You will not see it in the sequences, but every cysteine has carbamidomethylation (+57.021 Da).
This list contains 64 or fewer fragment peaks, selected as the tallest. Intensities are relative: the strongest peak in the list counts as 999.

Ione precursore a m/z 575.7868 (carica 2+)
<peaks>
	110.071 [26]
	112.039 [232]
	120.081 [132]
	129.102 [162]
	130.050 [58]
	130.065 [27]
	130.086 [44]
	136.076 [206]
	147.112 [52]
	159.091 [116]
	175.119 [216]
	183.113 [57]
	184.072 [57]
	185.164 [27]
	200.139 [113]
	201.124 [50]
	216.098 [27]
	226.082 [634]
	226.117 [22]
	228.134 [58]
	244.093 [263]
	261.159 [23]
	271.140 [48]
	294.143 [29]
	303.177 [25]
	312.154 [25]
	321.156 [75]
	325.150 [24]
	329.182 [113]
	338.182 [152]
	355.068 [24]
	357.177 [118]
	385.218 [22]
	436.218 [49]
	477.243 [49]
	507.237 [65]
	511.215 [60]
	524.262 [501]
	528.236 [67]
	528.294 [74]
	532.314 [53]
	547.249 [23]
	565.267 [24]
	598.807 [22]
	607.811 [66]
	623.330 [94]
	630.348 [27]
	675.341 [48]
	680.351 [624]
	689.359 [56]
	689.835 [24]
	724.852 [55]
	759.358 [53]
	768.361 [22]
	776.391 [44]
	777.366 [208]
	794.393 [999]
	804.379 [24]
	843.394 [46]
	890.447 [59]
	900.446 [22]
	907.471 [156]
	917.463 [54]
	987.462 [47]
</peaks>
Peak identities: 175.119 (y1), 338.182 (y2), 524.262 (y3), 623.330 (y4), 680.351 (y5), 794.393 (y6), 907.471 (y7), 130.050 (b1), 244.093 (b2), 357.177 (b3), 528.236 (b5), 321.156 (y2-NH3), 507.237 (y3-NH3), 777.366 (y6-NH3), 890.447 (y7-NH3), 226.082 (b2-H2O), 511.215 (b5-NH3), 216.098 (a2), 329.182 (a3), 200.139 (int NL-CO), 228.134 (int NL), 271.140 (int NGV), 136.076 (imm Y), 159.091 (imm W)
Interpretation: [Acetyl]-SNLNGVWYR (99%)
Monoisotopic mass: 1149.5567 Da; Precursor error: +2.0 ppm; Cleavages seen: 8 of 8

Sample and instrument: Origin (species): Homo sapiens. For these spectra the fragmentation method was HCD.